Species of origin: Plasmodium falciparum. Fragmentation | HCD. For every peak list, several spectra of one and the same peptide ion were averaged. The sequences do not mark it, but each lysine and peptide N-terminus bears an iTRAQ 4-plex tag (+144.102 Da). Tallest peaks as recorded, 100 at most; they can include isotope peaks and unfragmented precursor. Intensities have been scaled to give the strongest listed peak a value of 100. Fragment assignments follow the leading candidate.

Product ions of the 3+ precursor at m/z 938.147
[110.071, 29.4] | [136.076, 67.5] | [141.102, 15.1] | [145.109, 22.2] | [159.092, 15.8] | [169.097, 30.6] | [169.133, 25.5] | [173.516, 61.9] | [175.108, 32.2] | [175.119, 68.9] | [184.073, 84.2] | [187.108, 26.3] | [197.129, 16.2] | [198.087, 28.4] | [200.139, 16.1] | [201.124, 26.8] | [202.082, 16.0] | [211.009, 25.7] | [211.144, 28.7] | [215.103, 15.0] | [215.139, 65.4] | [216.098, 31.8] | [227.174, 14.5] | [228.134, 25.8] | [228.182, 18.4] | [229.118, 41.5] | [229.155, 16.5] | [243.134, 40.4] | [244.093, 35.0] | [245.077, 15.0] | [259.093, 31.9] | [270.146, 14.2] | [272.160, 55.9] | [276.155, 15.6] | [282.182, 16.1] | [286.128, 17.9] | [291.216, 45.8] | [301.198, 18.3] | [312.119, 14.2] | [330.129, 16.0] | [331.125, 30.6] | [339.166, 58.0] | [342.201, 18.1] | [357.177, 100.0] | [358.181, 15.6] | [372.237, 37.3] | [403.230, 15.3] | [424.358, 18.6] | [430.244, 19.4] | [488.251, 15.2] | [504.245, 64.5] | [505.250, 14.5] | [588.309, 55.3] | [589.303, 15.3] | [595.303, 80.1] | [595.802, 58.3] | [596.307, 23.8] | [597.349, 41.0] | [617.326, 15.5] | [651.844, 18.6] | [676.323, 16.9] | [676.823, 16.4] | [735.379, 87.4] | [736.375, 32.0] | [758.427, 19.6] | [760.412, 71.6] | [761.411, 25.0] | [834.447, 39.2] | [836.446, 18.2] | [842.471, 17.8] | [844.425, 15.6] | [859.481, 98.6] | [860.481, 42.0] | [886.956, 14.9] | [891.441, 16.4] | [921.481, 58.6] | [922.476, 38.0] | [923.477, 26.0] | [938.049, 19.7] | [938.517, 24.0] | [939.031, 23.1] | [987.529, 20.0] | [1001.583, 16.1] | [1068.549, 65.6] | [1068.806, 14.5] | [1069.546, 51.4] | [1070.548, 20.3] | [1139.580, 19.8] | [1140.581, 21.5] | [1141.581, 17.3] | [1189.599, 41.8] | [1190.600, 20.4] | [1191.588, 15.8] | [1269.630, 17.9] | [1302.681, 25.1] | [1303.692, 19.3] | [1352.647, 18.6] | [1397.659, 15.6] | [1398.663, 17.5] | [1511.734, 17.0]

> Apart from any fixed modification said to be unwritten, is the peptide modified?
No, nothing to report.

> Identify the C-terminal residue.
R, arginine.

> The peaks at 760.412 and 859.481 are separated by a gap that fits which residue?
The gap amounts to 99.069; the matching residue is valine (V) at residue mass 99.068.

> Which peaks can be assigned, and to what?
imm. Y at 136.08, whole tag at 145.11, y1 at 175.12, internal-EEA-H2O at 312.12, internal-EEA at 330.13, internal-SNE at 331.13, internal-NEL-H2O at 339.17, internal-NEL at 357.18, internal-NEL iso1 at 358.18, b2 at 372.24, y3 at 403.23, internal-PQYV at 488.25, y5 at 588.31, y5 iso1 at 589.30, b4 at 597.35, y6 at 735.38, y6 iso1 at 736.38, b5 at 760.41, b5 iso1 at 761.41, y7 at 834.45, b6 at 859.48, b6 iso1 at 860.48, y8 at 921.48, y8 iso1 at 922.48, y8 iso2 at 923.48, y9 at 1068.55, y9 iso1 at 1069.55, y9 iso2 at 1070.55, y10 at 1139.58, y10 iso1 at 1140.58, y10 iso2 at 1141.58, b9 at 1189.60, b9 iso1 at 1190.60, b9 iso2 at 1191.59, b10 at 1302.68, b10 iso1 at 1303.69, y12 at 1397.66, y12 iso1 at 1398.66

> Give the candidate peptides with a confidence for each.
- NLPQYVSNELLEEAFSVFGQVER (confidence 0.99)